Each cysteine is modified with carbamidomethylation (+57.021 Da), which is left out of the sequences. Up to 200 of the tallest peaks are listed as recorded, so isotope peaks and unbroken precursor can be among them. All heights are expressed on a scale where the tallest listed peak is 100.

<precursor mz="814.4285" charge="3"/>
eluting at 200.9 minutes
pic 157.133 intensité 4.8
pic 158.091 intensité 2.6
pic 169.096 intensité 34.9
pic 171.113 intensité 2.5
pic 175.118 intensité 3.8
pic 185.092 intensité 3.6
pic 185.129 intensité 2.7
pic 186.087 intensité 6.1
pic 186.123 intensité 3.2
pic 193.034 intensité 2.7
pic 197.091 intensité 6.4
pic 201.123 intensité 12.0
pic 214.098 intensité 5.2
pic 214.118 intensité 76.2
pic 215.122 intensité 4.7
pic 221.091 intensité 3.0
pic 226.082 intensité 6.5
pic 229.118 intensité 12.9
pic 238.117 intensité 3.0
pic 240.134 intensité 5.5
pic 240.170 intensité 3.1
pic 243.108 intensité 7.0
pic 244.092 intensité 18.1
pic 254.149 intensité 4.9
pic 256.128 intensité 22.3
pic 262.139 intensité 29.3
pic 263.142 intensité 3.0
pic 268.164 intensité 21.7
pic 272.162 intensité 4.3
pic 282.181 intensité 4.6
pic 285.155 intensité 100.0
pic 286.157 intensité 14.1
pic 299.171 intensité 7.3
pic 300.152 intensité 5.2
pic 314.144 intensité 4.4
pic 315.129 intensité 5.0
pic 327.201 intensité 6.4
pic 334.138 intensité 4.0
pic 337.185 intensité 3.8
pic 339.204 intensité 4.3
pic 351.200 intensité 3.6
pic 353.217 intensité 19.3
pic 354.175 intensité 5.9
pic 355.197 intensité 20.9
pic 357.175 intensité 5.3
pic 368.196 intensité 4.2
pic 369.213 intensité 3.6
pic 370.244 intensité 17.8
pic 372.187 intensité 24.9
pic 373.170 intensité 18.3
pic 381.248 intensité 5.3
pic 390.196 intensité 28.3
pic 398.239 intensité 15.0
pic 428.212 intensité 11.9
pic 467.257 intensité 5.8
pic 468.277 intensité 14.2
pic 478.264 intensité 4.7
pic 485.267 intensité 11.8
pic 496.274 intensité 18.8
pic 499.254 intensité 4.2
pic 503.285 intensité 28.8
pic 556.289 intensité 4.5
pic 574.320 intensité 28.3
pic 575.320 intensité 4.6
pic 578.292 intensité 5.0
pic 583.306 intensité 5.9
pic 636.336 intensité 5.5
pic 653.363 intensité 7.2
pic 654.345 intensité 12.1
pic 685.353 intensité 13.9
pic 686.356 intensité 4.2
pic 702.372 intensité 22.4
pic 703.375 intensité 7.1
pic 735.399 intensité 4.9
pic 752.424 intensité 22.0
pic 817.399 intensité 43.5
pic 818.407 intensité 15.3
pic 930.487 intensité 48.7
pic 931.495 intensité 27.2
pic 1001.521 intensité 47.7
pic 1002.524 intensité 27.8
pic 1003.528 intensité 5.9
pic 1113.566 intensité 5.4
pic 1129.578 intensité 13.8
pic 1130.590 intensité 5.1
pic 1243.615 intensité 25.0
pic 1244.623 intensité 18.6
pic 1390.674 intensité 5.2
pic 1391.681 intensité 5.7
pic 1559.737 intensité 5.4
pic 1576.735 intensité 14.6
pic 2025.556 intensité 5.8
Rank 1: VNAISPAVIDAFNQALDQALQDK, probability 99%
Chemical formula: C107H173N29O36
Theoretical neutral mass: 2440.2598 Da
Precursor mass error: +1.6 ppm
Intensity explained: 89%
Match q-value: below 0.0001
Source protein: Probable enoyl-CoA hydratase/isomerase (PA1748, Q9I2Y9)
Ions assigned: 262.139 y2 +DK, 390.196 y3 +Q, 503.285 y4 +L, 574.320 y5 +A, 702.372 y6 +Q, 817.399 y7 +D, 930.487 y8 +L, 1001.521 y9 +A, 1129.578 y10 +Q, 1243.615 y11 +N, 1390.674 y12 +F, 1576.735 y14 +DA, 214.118 b2 +VN, 285.155 b3 +A, 398.239 b4 +I, 485.267 b5 +S, 653.363 b7 +PA, 752.424 b8 +V, 372.187 y3-H2O, 373.170 y3-NH3, 685.353 y6-NH3, 556.289 y10-H2O^2+, 1559.737 y14-NH3, 197.091 b2-NH3, 467.257 b5-H2O, 636.336 b7-NH3, 735.399 b8-NH3, 186.123 a2, 370.244 a4, 157.133 internal-AI-CO, 158.091 internal-NA-CO, 169.096 internal-PA, 171.113 internal-AV, 185.092 internal-SP, 185.129 internal-AI, 186.087 internal-NA, 201.123 internal-IS, 229.118 internal-ID, 238.117 internal-SPA-H2O, 243.108 internal-NQ, 244.092 internal-DQ, 254.149 internal-AIS-H2O, 256.128 internal-SPA, 268.164 internal-PAV, 272.162 internal-AIS, 299.171 internal-NAI, 300.152 internal-IDA, 314.144 internal-NQA, 315.129 internal-DQA, 334.138 internal-DAF, 355.197 internal-SPAV, 357.175 internal-LDQ, 369.213 internal-AISP, 381.248 internal-PAVI, 428.212 internal-QALD, 496.274 internal-PAVID, 215.122 b2 iso1, 263.142 y2 iso1, 286.157 b3 iso1, 575.320 y5 iso1, 686.356 y6-NH3 iso1, 703.375 y6 iso1, 818.407 y7 iso1, 931.495 y8 iso1, 1002.524 y9 iso1, 1003.528 y9 iso2, 1130.590 y10 iso1, 1244.623 y11 iso1, 1391.681 y12 iso1

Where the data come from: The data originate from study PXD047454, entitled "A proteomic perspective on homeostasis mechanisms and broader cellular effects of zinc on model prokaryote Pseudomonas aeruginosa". The sample originates from Pseudomonas aeruginosa PAO1. Sample details: material: cells; medium: M9 minimal medium; time: 16 h (mid-log phase). Protein cleavage by trypsin. Mass spectrometer: Q Exactive.